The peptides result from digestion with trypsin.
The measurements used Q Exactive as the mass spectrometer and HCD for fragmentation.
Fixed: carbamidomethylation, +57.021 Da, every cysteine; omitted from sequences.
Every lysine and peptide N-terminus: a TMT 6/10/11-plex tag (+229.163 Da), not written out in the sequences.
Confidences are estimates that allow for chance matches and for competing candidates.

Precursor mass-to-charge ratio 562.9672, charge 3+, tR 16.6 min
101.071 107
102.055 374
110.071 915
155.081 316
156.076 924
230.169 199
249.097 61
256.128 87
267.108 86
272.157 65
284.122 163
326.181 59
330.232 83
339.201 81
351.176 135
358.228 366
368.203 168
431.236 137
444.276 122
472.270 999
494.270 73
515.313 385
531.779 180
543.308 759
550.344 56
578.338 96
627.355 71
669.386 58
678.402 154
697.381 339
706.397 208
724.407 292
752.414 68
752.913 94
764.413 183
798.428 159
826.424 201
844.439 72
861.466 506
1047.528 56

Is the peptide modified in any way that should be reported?
No, there is none to report.

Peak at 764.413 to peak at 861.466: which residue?
A residue mass of 97.053, that of proline (P), matches the observed gap of 97.053.

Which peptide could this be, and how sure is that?
QNAPGEPGGRPLQH
Match probability: 0.99

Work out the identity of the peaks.
mz,ion
101.071,immonium Q
102.055,immonium E
110.071,immonium H
155.081,int PG
156.076,y1
230.169,tag ion
267.108,y2-NH3
284.122,int PGE
330.232,a1
339.201,int PLQ
358.228,b1
368.203,int PGGR
431.236,y8++
444.276,a2
472.270,b2
494.270,y4
515.313,a3
543.308,b3
578.338,int PGGRPL
669.386,a5
697.381,b5
764.413,y7
798.428,a6
826.424,b6
844.439,y8-NH3
861.466,y8
1047.528,y10

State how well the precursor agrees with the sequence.
Using the theoretical m/z of 562.9673, one obtains an error of -0.2 ppm.

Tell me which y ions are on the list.
y1, y4, y7, y8 and y10.

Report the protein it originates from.
ATP-dependent DNA helicase DDX31 (DDX31, Q9H8H2), residues 805 to 818.

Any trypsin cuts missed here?
None present.